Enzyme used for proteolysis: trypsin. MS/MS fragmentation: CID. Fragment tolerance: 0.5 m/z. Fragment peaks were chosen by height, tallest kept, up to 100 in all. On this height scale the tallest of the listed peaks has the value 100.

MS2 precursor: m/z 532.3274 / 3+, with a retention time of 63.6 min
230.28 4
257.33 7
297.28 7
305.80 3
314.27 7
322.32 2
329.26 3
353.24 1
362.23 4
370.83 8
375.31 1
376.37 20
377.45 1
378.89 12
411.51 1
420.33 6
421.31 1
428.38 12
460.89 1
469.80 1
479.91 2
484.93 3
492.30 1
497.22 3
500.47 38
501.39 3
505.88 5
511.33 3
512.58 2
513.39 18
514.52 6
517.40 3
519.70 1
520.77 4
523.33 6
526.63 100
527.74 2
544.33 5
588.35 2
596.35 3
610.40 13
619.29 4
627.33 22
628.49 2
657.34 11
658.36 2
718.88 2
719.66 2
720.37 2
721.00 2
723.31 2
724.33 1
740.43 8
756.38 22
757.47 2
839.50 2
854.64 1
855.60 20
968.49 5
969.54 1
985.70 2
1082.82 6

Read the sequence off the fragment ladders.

Charge 3+ and m/z 532.3274 put the neutral mass of the precursor at 1593.960 Da.

y ions: C-terminus first, starting mass water plus a proton (19.018):
y1 376.37: +357.35 = K(+229.16)
y2 513.39: +137.02 = H
y3 627.33: +113.94 = N
y4 740.43: +113.10 = L/I
y5 839.50: +99.07 = V
Mass difference, last y ion to MH+: 755.47 = an open gap

From a start of one proton (1.007), the b ions read from the N-terminal end:
b(n) 544.33: +543.32 = possibly Q + W, after taking off the terminal +229.16 (order not shown)
b(n) 657.34: +113.01 = L/I
b(n) 756.38: +99.04 = V
b(n) 855.60: +99.22 = V
b(n) 968.49: +112.89 = L/I
b(n) 1082.82: +114.33 = N
Subtracting water and the last b ion from MH+: 494.14 = possibly H + K(+229.16) (order not shown)

Result: {543.32}LVVLNHK[TMT6plex], incomplete where a mass is shown. Leu and Ile weigh the same, so both are written L.

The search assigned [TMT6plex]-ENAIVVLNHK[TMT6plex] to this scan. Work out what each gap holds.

The gap of 543.32 is [TMT6plex]-ENA, calculated 543.286.
The whole peptide comes to 1593.961 Da, against 1593.960 measured.

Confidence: near certain
Interpreted peaks: 257.33 = y2 2+ | 370.83 = y4 2+ | 376.37 = y1 | 377.45 = y1 isotope | 378.89 = b5 2+ | 420.33 = y5 2+ | 428.38 = b6 2+ | 484.93 = b7 2+ | 513.39 = y2 | 514.52 = y2 isotope | 544.33 = b3 | 610.40 = b9 2+ or y3-NH3 | 627.33 = y3 | 628.49 = y3 isotope | 657.34 = b4 | 658.36 = b4 isotope | 740.43 = y4 | 756.38 = b5 | 757.47 = b5 isotope | 839.50 = y5 | 855.60 = b6 | 968.49 = b7 | 969.54 = b7 isotope | 1082.82 = b8